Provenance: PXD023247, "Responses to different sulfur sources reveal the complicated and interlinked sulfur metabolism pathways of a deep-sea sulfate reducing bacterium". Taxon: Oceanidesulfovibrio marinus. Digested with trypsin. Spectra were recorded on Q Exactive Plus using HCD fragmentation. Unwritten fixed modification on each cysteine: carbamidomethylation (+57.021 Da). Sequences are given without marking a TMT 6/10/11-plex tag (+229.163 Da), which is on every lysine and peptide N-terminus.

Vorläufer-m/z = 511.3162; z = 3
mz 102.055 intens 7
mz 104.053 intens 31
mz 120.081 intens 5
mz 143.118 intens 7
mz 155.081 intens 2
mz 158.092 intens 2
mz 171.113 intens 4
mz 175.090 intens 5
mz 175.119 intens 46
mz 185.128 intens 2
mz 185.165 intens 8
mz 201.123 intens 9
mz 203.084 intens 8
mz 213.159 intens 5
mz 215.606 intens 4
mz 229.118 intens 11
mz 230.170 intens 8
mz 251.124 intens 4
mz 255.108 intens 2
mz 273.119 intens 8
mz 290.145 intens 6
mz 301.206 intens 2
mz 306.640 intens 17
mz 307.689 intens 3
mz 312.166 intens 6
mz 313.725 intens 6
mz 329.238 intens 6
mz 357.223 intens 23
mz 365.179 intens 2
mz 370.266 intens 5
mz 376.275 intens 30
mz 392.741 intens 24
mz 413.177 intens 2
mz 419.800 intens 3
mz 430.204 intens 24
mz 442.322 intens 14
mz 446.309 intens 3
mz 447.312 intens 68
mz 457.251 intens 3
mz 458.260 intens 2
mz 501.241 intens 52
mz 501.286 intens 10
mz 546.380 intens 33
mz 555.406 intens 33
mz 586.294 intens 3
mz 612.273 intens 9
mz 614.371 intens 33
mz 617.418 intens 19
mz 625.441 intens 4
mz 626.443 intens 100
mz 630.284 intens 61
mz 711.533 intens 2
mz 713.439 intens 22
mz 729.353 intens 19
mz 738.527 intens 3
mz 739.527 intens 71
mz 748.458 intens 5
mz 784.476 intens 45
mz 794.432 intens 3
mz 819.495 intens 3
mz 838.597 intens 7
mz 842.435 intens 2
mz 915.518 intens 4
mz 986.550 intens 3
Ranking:
1. AAELVAMAVAK [confident, 99%]
Error: +3.8 ppm; Share of listed intensity explained: 33%; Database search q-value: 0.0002; Source protein: Disulfide reductase (DQK91_21720, A0A6P1ZBR9); Residues: 114-124; Taxon: Oceanidesulfovibrio marinus; Order not shown by the fragments: A2-E3
Explained peaks:
376.275,y1+
447.312,y2+
546.380,y3+
617.418,y4+
748.458,y5+
819.495,y6+
301.206,b1+
501.286,b3+
614.371,b4+
713.439,b5+
784.476,b6+
915.518,b7+
986.550,b8+
102.055,E immonium
104.053,M immonium
230.170,cleaved tag